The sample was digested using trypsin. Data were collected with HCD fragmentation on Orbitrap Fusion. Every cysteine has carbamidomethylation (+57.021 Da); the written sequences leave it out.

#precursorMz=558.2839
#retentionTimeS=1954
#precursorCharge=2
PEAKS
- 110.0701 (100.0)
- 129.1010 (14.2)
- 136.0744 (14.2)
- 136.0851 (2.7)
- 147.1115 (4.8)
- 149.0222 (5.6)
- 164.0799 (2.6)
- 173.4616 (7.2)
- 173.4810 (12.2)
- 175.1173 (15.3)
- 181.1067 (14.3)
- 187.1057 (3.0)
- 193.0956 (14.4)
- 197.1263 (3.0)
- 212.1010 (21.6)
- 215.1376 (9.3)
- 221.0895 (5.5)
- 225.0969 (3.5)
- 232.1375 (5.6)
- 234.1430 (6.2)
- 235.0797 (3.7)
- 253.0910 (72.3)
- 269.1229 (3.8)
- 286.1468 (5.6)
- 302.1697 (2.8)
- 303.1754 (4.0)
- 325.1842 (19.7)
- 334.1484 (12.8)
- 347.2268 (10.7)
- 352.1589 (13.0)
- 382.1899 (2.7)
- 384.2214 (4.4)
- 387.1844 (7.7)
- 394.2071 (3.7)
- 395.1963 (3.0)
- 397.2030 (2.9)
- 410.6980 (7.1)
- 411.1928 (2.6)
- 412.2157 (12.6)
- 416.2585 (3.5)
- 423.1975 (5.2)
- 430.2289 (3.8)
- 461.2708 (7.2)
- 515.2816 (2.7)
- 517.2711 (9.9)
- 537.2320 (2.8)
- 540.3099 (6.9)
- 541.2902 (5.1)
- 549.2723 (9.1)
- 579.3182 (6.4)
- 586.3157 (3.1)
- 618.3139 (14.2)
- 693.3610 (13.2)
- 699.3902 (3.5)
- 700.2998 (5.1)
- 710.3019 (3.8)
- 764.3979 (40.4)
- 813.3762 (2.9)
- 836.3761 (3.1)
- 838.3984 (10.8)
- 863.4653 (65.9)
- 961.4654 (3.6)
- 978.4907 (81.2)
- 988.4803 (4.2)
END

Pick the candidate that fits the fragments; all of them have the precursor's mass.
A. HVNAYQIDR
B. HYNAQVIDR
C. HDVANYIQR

HDVANYIQR, choice C. b and y ions with a match: 2 for A, 2 for B and 16 for C.

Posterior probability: 99%
Ion assignments:
y1+	175.1173
y2+	303.1754
y3+	416.2585
y4+	579.3182
y5+	693.3610
y6+	764.3979
y7+	863.4653
y8+	978.4907
b2+	253.0910
b3+	352.1589
b4+	423.1975
b4++	212.1010
b5+	537.2320
b5++	269.1229
b6+	700.2998
b7+	813.3762
y2-NH3+	286.1468
y8-NH3+	961.4654
b2-H2O+	235.0797
b3-H2O+	334.1484
a2+	225.0969
parent-H2O++	549.2723
imm(H)	110.0701
imm(Y)	136.0744